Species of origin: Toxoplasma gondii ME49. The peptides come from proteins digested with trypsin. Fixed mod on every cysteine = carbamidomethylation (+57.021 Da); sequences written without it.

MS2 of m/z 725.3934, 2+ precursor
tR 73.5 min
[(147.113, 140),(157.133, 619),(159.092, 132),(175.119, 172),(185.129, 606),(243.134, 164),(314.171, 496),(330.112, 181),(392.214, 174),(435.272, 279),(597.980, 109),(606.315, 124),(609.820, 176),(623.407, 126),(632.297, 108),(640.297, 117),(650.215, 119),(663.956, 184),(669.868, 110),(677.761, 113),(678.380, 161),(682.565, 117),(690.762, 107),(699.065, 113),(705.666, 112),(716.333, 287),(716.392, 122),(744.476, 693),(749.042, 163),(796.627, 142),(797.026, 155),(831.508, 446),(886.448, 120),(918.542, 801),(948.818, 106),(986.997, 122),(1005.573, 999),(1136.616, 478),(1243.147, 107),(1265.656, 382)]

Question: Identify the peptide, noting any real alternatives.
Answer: ALEMSSSPLVFLR
Probability correct: 99%

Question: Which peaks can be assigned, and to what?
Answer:
157.13 → a2
175.12 → y1
185.13 → b2
243.13 → int(LE)
314.17 → b3
435.27 → y3
716.39 → precursor-H2O++
744.48 → y6
831.51 → y7
918.54 → y8
1005.57 → y9
1136.62 → y10
1265.66 → y11

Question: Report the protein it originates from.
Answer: Uncharacterized protein (TGME49_288040, S8G7X8), residues 297 to 309.

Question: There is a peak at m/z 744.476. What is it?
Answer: Peak at m/z 744.476, assigned y6: the last 6 residues (PLVFLR), charge 1+.

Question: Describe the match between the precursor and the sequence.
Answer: Computed m/z 725.3921, giving +1.7 ppm error.